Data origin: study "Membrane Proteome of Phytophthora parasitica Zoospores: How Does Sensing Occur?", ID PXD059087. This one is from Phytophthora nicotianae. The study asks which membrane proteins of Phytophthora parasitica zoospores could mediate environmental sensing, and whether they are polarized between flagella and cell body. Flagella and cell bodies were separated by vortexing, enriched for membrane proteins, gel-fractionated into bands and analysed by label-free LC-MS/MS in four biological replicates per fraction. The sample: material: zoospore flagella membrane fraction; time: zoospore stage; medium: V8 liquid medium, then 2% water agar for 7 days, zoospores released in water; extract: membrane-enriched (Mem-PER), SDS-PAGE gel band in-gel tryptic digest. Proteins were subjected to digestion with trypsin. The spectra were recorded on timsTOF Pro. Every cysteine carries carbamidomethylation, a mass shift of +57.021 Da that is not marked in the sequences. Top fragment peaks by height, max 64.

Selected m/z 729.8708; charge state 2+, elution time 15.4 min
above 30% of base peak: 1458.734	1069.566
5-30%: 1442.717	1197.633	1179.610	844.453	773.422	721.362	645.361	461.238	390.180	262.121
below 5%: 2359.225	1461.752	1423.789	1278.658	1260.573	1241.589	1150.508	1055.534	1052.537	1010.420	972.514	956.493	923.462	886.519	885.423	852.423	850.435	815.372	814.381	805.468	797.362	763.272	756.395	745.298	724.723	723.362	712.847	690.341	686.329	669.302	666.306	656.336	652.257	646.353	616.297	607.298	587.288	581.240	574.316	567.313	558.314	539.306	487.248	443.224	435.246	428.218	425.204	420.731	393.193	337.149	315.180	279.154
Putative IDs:
- FNQPQAQALQDAK - 99%
Mods: none; Calculated mass: 1457.7263 Da; Share of listed intensity explained: 78%; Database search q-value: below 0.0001; Residues the ladder does not order: Q10-D11, A12-K13
Assigned peaks:
* 262.121 = b2
* 390.180 = b3
* 428.218 = int ALQD
* 443.224 = y4-18
* 461.238 = y4
* 574.316 = y5
* 645.361 = y6
* 656.336 = y12^2+
* 669.302 = b6-17
* 686.329 = b6
* 721.362 = precursor-17^2+
* 756.395 = y7-17
* 773.422 = y7
* 797.362 = b7-17
* 814.381 = b7
* 844.453 = y8
* 885.423 = b8
* 972.514 = y9
* 1052.537 = y10-17
* 1069.566 = y10
* 1179.610 = y11-18
* 1197.633 = y11
* 1241.589 = b11
* 1458.734 = precursor